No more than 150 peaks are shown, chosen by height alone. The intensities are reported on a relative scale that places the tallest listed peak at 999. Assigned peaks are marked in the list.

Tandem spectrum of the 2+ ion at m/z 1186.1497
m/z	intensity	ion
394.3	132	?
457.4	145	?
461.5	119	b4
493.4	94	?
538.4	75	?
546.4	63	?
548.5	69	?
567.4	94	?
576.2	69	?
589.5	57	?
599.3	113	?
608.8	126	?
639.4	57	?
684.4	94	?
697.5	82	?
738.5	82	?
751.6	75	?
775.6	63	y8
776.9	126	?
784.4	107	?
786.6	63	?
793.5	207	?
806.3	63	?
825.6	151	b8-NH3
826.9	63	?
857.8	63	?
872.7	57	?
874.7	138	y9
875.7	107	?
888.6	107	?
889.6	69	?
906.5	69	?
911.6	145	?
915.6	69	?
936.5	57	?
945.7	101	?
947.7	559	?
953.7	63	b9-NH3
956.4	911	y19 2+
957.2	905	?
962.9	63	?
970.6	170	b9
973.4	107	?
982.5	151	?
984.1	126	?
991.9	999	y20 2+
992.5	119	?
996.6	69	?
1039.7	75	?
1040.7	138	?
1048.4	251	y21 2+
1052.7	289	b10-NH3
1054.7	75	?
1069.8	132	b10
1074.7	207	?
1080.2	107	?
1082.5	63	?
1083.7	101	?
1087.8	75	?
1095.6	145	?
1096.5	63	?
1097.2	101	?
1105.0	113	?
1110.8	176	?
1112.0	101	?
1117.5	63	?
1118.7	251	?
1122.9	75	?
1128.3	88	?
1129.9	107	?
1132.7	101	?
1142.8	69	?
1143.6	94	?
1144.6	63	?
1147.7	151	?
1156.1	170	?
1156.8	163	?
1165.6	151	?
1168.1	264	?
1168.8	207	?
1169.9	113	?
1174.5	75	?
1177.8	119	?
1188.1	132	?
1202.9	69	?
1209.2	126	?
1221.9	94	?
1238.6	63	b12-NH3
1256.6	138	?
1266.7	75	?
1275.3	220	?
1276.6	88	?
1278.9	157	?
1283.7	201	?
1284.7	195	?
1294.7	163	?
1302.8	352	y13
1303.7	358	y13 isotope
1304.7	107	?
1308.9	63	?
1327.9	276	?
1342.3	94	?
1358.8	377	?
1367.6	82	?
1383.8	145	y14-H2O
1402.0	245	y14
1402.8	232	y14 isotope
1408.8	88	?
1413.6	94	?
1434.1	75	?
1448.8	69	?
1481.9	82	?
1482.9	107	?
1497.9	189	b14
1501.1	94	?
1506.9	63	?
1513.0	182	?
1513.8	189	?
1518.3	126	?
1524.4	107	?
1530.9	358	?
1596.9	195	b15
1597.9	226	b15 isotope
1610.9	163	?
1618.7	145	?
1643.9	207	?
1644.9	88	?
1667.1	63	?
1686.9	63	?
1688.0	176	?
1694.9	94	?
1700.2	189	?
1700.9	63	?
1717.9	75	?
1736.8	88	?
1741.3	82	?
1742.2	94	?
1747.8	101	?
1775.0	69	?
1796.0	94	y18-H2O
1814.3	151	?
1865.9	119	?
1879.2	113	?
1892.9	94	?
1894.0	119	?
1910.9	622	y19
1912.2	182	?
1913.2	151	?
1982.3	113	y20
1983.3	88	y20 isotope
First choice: YIIAPNGLQVGEEIVSGNSVAIK
Reliability: 0.90
Runners-up: n/a
Modifications: none
Chemical formula: C106H175N27O34
Precursor error: +2.3 ppm
Explained intensity: 28%
Cleavages seen: 7 of 22
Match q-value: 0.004
Precursor neutral mass: 2370.285 Da
Stretches of unproven order: Y1-I2, P5-Q9, G11-I14, S16-K23

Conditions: The study covers Bathymodiolus thermophilus and Bathymodiolus azoricus. The protein sample was treated with trypsin for digestion. The fragment scans are low resolution (about ±0.5 m/z).